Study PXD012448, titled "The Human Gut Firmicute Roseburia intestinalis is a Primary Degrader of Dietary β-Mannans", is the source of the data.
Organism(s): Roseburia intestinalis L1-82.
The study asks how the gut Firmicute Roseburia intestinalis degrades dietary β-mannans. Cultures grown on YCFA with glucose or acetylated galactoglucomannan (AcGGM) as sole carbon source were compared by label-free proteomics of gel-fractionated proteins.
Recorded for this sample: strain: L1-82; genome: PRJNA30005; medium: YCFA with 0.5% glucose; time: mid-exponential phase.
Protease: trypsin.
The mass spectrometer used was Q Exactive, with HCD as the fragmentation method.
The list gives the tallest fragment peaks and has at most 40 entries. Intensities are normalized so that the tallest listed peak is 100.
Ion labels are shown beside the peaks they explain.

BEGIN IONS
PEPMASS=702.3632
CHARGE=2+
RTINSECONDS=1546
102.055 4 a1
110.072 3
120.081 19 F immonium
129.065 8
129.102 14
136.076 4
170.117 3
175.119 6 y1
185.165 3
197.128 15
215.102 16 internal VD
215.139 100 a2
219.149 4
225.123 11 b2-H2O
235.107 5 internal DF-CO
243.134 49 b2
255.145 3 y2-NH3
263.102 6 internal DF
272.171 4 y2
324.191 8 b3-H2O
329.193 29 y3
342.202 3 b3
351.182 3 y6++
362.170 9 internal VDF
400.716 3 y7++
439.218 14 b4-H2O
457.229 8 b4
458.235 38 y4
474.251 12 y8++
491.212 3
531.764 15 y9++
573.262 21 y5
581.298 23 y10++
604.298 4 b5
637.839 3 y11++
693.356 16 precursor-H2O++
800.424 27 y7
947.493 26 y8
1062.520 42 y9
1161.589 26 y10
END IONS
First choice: EIVDFVKDEGPR [99%]
Molecular formula: C62H98N16O21 | Explained intensity: 91% | Bonds covered: 11 of 11 | Observed mass: 1402.712 Da | Stretches of unproven order: none